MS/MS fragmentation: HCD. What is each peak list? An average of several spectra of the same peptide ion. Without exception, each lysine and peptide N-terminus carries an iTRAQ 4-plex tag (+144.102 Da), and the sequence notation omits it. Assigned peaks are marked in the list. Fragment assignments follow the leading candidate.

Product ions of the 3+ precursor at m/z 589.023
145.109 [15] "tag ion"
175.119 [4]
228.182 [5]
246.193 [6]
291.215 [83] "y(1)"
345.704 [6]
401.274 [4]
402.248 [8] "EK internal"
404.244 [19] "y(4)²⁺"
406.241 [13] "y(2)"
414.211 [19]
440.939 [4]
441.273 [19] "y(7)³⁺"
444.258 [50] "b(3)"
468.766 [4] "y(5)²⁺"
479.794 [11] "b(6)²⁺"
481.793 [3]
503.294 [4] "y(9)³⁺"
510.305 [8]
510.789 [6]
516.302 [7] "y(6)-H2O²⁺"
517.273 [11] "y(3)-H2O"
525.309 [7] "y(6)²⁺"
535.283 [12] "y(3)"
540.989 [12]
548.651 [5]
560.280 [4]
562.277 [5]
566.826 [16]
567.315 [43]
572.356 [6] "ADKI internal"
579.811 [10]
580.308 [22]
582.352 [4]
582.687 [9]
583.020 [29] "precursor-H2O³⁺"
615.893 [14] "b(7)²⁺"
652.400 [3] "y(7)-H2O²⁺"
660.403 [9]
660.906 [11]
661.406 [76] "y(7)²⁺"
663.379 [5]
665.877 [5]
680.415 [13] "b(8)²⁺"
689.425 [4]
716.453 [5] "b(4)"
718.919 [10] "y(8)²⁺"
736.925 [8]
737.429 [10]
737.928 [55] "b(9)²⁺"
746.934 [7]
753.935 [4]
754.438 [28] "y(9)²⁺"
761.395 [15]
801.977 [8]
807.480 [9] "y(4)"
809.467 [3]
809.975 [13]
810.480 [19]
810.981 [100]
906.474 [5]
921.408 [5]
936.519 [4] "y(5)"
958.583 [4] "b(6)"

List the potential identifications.
LADKIEKEDK [0.99]